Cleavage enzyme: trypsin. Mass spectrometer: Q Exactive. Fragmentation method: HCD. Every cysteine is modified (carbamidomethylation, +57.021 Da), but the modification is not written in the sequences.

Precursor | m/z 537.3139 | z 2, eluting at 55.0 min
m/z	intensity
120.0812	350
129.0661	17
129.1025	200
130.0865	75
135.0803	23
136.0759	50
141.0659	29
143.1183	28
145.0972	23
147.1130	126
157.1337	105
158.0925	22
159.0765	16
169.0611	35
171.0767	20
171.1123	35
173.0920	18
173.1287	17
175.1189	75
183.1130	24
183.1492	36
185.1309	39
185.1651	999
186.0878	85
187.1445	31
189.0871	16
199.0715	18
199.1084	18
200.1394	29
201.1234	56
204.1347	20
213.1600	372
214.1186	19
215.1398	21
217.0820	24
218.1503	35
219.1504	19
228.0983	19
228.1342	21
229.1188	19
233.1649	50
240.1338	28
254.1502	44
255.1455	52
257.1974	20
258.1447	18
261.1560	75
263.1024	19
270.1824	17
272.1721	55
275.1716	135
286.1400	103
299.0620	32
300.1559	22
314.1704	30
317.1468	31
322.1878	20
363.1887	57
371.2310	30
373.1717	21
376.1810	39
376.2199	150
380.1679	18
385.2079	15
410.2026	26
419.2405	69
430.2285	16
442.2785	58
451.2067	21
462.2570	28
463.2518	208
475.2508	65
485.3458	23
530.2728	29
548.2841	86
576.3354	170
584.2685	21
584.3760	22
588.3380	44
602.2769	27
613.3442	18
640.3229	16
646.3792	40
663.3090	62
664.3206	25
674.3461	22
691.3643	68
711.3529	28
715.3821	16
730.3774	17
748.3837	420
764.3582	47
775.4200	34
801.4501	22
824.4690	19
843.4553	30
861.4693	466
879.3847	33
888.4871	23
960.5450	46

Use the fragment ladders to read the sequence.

Precursor (2+) at m/z 537.3139: neutral mass 1072.613 Da.

y series, read from the C-terminus, starting from water plus a proton (19.018):
y1 147.1130: +128.0952 = K
y2 218.1503: +71.0373 = A
y3 275.1716: +57.0213 = G
y4 376.2199: +101.0483 = T
y5 463.2518: +87.0319 = S
y6 576.3354: +113.0836 = L/I
y7 691.3643: +115.0289 = D
y8 748.3837: +57.0194 = G
y9 861.4693: +113.0856 = L/I
y10 960.5450: +99.0757 = V
Interval from the last y ion to the full peptide (MH+): 113.08 = L/I

The spectrum matches LVIGDISTGAK, whose calculated mass is 1072.613 Da. The steps do not tell L from I, so the letters chosen there are not shown by the ladders.

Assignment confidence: very strong
Annotated peaks: 185.1651 is a2; 861.4693 is y9; 748.3837 is y8; 213.1600 is b2; 463.2518 is y5; 129.1025 is y1-H2O; 576.3354 is y6; 376.2199 is y4; 275.1716 is y3; 147.1130 is y1; 286.1400 is IGD internal; 130.0865 is y1-NH3; 691.3643 is y7; 201.1234 is y2-NH3; 960.5450 is y10; 171.1123 is IG internal; 218.1503 is y2; 317.1468 is STGA internal; 843.4553 is y9-H2O; 200.1394 is y2-H2O; 141.0659 is TG-H2O internal; 143.1183 is IG-CO internal; 373.1717 is GDIS internal; 171.0767 is ST-H2O internal; 229.1188 is DI internal; 258.1447 is y3-NH3; 730.3774 is y8-H2O; 129.0661 is GA internal; 270.1824 is VIG internal; 159.0765 is TG internal; 189.0871 is ST internal; 385.2079 is VIGD internal